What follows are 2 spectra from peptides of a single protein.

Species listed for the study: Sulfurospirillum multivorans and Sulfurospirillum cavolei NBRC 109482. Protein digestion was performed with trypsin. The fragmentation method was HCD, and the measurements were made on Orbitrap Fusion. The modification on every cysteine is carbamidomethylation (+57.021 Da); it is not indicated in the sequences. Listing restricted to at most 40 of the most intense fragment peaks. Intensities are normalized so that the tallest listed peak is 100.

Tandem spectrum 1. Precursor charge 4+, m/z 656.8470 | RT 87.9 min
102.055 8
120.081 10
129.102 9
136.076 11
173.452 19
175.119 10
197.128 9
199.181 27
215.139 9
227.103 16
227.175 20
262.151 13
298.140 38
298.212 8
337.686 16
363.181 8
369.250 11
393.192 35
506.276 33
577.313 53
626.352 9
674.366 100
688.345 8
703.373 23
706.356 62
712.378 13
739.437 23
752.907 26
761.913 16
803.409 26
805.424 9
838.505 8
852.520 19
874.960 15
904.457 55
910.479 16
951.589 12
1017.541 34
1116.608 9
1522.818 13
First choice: LTNVFFHINHVTVPEAVEAIMSR (prob. 0.99)
Interpreted peaks: 175.119 (y1 +R), 262.151 (y2 +S), 393.192 (y3 +M), 506.276 (y4 +I), 577.313 (y5 +A), 706.356 (y6 +E), 805.424 (y7 +V), 215.139 (b2 +LT), 712.378 (b12^2+), 1522.818 (b13 +V), 761.913 (b13^2+), 874.960 (b15^2+ +PE), 910.479 (b16^2+ +A), 688.345 (y6-H2O), 197.128 (b2-H2O), 703.373 (b12-H2O^2+), 752.907 (b13-H2O^2+), 227.103 (internal PE), 298.140 (internal PEA), 102.055 (imm E), 120.081 (imm F)
Likely also present: LLAALGAELVLTEPTLGMR, charge 3, m/z 656.71; its peaks: 227.175 (b2), 298.212 (b3), 363.181 (y3), 369.250 (b4), 674.366 (y6), 739.437 (b8), 803.409 (y7), 852.520 (b9), 904.457 (y8), 951.589 (b10), 1017.541 (y9), 1116.608 (y10)

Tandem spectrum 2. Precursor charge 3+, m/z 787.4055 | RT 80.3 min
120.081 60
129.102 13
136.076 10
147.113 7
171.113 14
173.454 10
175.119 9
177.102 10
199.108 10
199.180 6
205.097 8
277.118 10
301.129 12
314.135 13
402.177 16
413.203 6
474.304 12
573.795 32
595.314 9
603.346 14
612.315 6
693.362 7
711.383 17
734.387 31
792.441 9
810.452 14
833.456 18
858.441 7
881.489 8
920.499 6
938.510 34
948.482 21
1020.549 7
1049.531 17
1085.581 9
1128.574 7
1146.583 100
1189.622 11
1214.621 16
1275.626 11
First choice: YHTPIVVAGFEPTDVMESVLR (prob. 0.99)
Interpreted peaks: 175.119 (y1 +R), 474.304 (y4 +SVL), 603.346 (y5 +E), 734.387 (y6 +M), 833.456 (y7 +V), 948.482 (y8 +D), 1049.531 (y9 +T), 1146.583 (y10 +P), 573.795 (y10^2+), 1275.626 (y11 +E), 301.129 (b2 +YH), 402.177 (b3 +T), 612.315 (b5 +PI), 711.383 (b6 +V), 810.452 (b7 +V), 881.489 (b8 +A), 938.510 (b9 +G), 1085.581 (b10 +F), 1214.621 (b11 +E), 1128.574 (y10-H2O), 792.441 (b7-H2O), 920.499 (b9-H2O), 171.113 (internal VA), 177.102 (internal GF-CO), 199.108 (internal TP), 205.097 (internal GF), 277.118 (internal FE), 314.135 (internal PTD), 413.203 (internal PTDV), 120.081 (imm F), 136.076 (imm Y)

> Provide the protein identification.
NiFe hydrogenase metallocenter assembly protein HypD (hypD, A0AA86AL46, Sulfurospirillum multivorans).

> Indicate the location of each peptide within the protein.
LTNVFFHINHVTVPEAVEAIMSR (162-184), YHTPIVVAGFEPTDVMESVLR (214-234).

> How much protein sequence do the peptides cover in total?
Of 374 residues, they cover 44 (12%).